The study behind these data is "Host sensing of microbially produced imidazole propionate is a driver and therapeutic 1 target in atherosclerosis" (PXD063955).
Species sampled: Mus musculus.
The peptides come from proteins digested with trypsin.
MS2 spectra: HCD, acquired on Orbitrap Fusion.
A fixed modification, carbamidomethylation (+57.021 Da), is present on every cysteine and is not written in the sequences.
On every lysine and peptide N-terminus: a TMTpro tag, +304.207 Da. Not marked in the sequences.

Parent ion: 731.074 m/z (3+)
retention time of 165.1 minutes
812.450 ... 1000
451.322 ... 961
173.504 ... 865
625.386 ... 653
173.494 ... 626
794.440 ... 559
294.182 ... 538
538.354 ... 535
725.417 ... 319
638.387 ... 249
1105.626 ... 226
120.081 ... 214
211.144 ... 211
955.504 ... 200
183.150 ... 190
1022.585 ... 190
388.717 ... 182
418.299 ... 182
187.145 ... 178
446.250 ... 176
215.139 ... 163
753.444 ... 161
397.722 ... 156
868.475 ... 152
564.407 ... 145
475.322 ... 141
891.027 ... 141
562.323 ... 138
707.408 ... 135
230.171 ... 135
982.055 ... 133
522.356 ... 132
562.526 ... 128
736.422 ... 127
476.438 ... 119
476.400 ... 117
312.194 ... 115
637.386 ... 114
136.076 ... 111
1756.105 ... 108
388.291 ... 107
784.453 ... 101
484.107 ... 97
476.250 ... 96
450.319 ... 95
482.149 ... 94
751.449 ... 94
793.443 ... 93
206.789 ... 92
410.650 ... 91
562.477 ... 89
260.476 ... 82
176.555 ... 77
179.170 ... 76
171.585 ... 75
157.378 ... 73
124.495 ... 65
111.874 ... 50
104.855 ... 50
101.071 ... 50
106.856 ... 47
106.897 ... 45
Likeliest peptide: IGYSSPLTLSDQSSK
How sure: 99%
Mods: only the fixed ones; Chemical formula: C84[13C]14H161N19[15N]4O32; Calculated monoisotopic mass: 2190.2029 Da; Intensity explained: 59%; Bonds covered: 12 of 14; Protein: Long-chain-fatty-acid--CoA ligase 4 (Acsl4, Q9QUJ7)
Annotated peaks:
* 101.07 = imm Q
* 136.08 = imm Y
* 183.15 = internal PL-CO
* 187.15 = internal LT-CO
* 211.14 = internal PL
* 215.14 = internal LT
* 294.18 = internal PLT-H2O
* 312.19 = internal PLT
* 418.30 = b1+
* 451.32 = y1+
* 475.32 = b2+
* 538.35 = y2+
* 625.39 = y3+
* 638.39 = b3+
* 707.41 = b4-H2O+
* 725.42 = b4+
* 736.42 = y4-NH3+
* 753.44 = y4+
* 784.45 = a5+
* 794.44 = b5-H2O+
* 812.45 = b5+
* 868.48 = y5+
* 955.50 = y6+
* 1022.59 = b7+
* 1105.63 = b8-H2O+